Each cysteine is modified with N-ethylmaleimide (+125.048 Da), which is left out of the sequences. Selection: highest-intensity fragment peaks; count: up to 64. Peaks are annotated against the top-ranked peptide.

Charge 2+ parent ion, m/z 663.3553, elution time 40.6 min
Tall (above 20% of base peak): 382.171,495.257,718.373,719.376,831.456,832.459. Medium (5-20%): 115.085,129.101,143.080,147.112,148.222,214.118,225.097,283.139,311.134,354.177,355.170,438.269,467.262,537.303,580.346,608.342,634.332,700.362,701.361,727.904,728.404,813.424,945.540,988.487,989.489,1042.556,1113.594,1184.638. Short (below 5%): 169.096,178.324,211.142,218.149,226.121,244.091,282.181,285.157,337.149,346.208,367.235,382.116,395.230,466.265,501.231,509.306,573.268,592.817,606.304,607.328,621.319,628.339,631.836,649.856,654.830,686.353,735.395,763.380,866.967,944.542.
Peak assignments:
y1 147.112
y2 218.149
y4 346.208
y7 621.319
y8 718.373
y9 831.456
y10 944.542
b2 143.080
b3 214.118
b4 285.157
b5 382.171
b6 495.257
b7 608.342
y1-H2O 129.101
y8-H2O 700.362
a2 115.085
a5 354.177
a6 467.262
a7 580.346
internal AAAN(-17.03) 311.134
internal AN(-17.03)II 395.230
internal PSSTGA 501.231
Interpretation: AAAAN(-17.03)IIPSSTGAAK
Certainty: 90%
Next best: none in contention
Mods: ammonia loss on N5; Precursor error: -2.0 ppm; Explained intensity: 49%; Measured neutral mass: 1324.696 Da; Order not shown by the fragments: S9-T11, G12-A13

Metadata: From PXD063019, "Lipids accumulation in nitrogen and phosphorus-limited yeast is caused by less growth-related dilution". The study's record names Yarrowia lipolytica and Rhodotorula toruloides. The sample: strain: IFO0880; material: cells; method: label-free data-dependent acquisition, Orbitrap Fusion Lumos. The digestion used trypsin. Fragmentation used: HCD.